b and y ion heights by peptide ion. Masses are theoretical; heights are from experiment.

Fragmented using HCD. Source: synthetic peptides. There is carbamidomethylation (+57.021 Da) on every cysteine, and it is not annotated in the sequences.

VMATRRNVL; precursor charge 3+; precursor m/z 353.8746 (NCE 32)
132.102   10% [y1+]
231.170   3% [y2+]
379.735   4% [y6++]
415.254   46% [y7++]
480.774   100% [y8++]
501.314   4% [y4+]

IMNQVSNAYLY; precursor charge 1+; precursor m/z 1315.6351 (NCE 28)
245.132   9% [b2+]
359.175   8% [b3+]
487.233   50% [b4+]
586.302   54% [b5+]
673.334   12% [b6+]
730.341   5% [y6+]
787.377   18% [b7+]
858.414   100% [b8+]
1021.477   46% [b9+]
1134.561   20% [b10+]

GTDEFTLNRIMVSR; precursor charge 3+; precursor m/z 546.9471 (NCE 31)
159.076   13% [b2+]
175.119   6% [y1+]
246.634   1% [y4++]
262.151   1% [y2+]
274.103   5% [b3+]
361.219   3% [y3+]
381.226   2% [y6++]
403.146   4% [b4+]
438.248   11% [y7++]
492.260   7% [y4+]
494.790   21% [y8++]
517.749   1% [b9++]
545.313   63% [y9++]
550.214   1% [b5+]
605.344   4% [y5+]
618.848   83% [y10++]
683.369   44% [y11++]
740.882   100% [y12++]

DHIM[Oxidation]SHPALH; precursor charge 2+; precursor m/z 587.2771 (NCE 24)
156.077   100% [y1+]
253.093   66% [b2+]
269.161   22% [y2+]
340.198   3% [y3+]
366.177   34% [b3+]
437.251   53% [y4+]
453.200   11% [b8++]
461.234   8% [y8++]
509.742   22% [b9++]
513.213   10% [b4+]
529.764   56% [y9++]
574.310   7% [y5+]
600.245   5% [b5+]
661.342   12% [y6+]
737.304   28% [b6+]
808.377   31% [y7+]
905.393   13% [b8+]
921.461   39% [y8+]
1018.477   61% [b9+]

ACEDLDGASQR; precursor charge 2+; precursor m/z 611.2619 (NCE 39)
175.119   49% [y1+]
232.075   44% [b2+]
303.178   9% [y2+]
361.118   7% [b3+]
390.210   19% [y3+]
476.145   6% [b4+]
518.268   100% [y5+]
633.295   61% [y6+]
746.379   42% [y7+]
861.406   42% [y8+]
990.449   50% [y9+]